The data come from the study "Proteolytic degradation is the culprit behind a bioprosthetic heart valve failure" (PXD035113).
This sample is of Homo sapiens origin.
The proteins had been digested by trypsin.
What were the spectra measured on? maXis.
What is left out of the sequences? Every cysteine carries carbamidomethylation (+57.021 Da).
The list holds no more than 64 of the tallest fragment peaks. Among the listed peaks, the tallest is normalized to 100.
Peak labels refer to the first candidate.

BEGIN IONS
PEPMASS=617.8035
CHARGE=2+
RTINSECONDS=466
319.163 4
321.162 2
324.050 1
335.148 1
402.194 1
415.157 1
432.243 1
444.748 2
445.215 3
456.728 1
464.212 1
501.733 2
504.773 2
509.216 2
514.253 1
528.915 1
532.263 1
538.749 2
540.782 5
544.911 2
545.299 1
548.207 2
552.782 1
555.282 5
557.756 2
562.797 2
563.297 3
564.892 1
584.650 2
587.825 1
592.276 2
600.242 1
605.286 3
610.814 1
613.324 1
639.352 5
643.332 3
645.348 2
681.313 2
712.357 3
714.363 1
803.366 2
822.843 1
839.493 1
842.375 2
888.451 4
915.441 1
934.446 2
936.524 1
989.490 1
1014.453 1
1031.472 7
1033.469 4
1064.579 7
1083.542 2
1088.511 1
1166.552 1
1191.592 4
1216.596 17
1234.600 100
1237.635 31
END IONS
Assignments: 319.163 (y3 +N[+0.9840]GK) | 432.243 (y4 +I) | 592.276 (y5 +C) | 915.441 (y8 +HSV) | 643.332 (b5) | 803.366 (b6 +C) | 1031.472 (b8 +IN[+0.9840]) | 1088.511 (b9 +G) | 1014.453 (b8-NH3) | 1234.600 (p)
Likeliest peptide: YRHSVCIN[+0.9840]GK
Reliability: 85%
Alternative assignments: none found
Elemental formula: C52H83N17O16S
Error: +0.0 ppm
Explained intensity: 45%
Cleavages seen: 6 of 9
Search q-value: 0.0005
Organism: Homo sapiens
Residues whose order the peaks leave open: Y1-R2, H3-V5